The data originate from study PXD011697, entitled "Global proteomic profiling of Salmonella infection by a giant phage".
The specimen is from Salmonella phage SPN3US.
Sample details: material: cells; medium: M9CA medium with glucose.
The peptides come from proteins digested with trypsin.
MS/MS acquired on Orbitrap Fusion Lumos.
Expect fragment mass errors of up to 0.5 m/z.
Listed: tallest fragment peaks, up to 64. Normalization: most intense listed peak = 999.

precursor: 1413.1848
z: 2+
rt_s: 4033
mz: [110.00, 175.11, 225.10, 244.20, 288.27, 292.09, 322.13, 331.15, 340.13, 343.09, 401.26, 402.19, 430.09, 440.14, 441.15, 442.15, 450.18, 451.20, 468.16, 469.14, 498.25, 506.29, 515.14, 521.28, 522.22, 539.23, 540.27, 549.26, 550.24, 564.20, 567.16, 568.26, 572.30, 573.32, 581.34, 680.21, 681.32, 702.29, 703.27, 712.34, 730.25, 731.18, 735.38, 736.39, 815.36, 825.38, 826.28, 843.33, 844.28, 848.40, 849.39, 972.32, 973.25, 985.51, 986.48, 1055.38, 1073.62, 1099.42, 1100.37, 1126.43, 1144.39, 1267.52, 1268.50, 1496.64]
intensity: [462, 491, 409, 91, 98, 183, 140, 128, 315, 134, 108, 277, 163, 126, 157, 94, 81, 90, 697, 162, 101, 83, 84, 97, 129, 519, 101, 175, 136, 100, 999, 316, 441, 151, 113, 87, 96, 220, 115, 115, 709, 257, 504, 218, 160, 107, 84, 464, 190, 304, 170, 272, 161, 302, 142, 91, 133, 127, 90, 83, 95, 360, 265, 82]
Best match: HSDQVYIETAADNNPANHLYGNILR - 99%
Chemical formula: C122H185N37O41 | Calculated mass: 2824.3529 Da | Precursor error: +0.8 ppm | Cleavages seen: 18 of 24 | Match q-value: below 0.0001 | Source protein: Putative GCN5-related N-acetyltransferase (SPN3US_0104, G5DEJ7) | Residues the ladder does not order: H1-S2, T9-A10, A11-N14, P15-A16
Identified fragments:
y1 175.11
y2 288.27
y3 401.26
y4 515.14
y5 572.30
y6 735.38
y7 848.40
y8 985.51
y9 1099.42
y11 1267.52
b2 225.10
b3 340.13
b4 468.16
b5 567.16
b6 730.25
b7 843.33
b8 972.32
b10 1144.39
y4-NH3 498.25
b3-H2O 322.13
b4-H2O 450.18
b4-NH3 451.20
b5-H2O 549.26
b6-H2O 712.34
b7-H2O 825.38
b9-H2O 1055.38
b10-H2O 1126.43
a4 440.14
a5 539.23
a6 702.29
a7 815.36
b4 M+1 469.14
b5 M+1 568.26
y5 M+1 573.32
b6 M+1 731.18
y6 M+1 736.39
b7 M+1 844.28
y7 M+1 849.39
b8 M+1 973.25
y8 M+1 986.48
y9 M+1 1100.37
y11 M+1 1268.50